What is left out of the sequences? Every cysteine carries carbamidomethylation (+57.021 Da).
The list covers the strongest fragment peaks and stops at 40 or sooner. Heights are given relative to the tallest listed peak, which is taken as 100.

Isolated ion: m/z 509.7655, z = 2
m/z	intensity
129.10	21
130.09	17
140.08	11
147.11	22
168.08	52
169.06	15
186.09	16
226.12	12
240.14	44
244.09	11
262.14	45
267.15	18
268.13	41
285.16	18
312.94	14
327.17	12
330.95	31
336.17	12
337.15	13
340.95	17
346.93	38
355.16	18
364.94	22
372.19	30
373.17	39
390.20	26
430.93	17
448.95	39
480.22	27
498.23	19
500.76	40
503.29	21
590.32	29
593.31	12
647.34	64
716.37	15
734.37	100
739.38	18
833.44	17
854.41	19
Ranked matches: {"QGVSGSIQDK": "almost certain"}
Modifications: none
Molecular formula: C41H71N13O17
Backbone bonds with an ion: 8 of 9
Source protein: Inosine-5'-monophosphate dehydrogenase 1 (IMPDH1, P20839)
Protein's organism: Homo sapiens
Measured neutral mass: 1017.516 Da
Residues the ladder does not order: Q1-G2
Matched peaks:
129.10	21	y1-H2O
130.09	17	y1-NH3
140.08	11	?
147.11	22	y1
168.08	52	b2-H2O
169.06	15	b2-NH3
186.09	16	b2
226.12	12	?
240.14	44	?
244.09	11	int QD
262.14	45	y2
267.15	18	b3-H2O
268.13	41	b3-NH3
285.16	18	b3
312.94	14	?
327.17	12	?
330.95	31	?
336.17	12	?
337.15	13	?
340.95	17	?
346.93	38	?
355.16	18	b4-NH3
364.94	22	?
372.19	30	b4
373.17	39	y3-NH3
390.20	26	y3
430.93	17	?
448.95	39	?
480.22	27	?
498.23	19	b6-H2O
500.76	40	precursor-H2O++
503.29	21	y4
590.32	29	y5
593.31	12	?
647.34	64	y6
716.37	15	y7-H2O
734.37	100	y7
739.38	18	b8-H2O
833.44	17	y8
854.41	19	b9-H2O

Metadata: Species of origin: Homo sapiens. Dissociation method: HCD.